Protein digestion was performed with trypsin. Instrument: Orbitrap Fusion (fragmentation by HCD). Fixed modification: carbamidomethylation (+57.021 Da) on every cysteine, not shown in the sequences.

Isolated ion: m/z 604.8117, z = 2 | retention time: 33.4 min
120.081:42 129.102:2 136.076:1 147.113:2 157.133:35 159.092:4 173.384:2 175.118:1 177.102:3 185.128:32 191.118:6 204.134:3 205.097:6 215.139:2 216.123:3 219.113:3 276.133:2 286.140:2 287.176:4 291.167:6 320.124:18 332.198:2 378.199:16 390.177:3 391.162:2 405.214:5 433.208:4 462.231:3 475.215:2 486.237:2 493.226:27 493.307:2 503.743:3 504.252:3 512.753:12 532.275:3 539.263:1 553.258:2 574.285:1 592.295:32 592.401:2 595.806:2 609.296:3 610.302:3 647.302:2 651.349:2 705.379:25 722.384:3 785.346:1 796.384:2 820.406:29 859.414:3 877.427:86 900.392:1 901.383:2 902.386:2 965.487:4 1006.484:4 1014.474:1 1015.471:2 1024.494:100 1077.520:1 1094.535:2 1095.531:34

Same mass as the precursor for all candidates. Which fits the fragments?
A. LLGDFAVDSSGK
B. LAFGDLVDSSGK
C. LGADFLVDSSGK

B
Count of matched b and y ions: 7 for A, 14 for B and 9 for C.

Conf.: 0.99
Matched peaks:
1024.49  y10
877.43  y9
120.08  immonium F
157.13  a2
1095.53  y11
185.13  b2
592.30  y6
820.41  y8
493.23  y5
705.38  y7
320.12  int(FGD)
378.20  y4
512.75  y10^2
205.10  int(FG)
191.12  int(AF-CO)
291.17  y3
1006.48  y10-H2O
433.21  int(FGDL)
219.11  int(AF)
204.13  y2
177.10  int(FG-CO)
859.41  y9-H2O
503.74  y10-H2O^2
332.20  b3
391.16  int(AFGD)
486.24  b5-H2O
286.14  int(GDL)
147.11  y1
276.13  int(AFG)
475.22  y5-H2O
129.10  y1-H2O
595.81  prec-H2O^2
574.29  y6-H2O
1077.52  y11-H2O
539.26  y11-H2O^2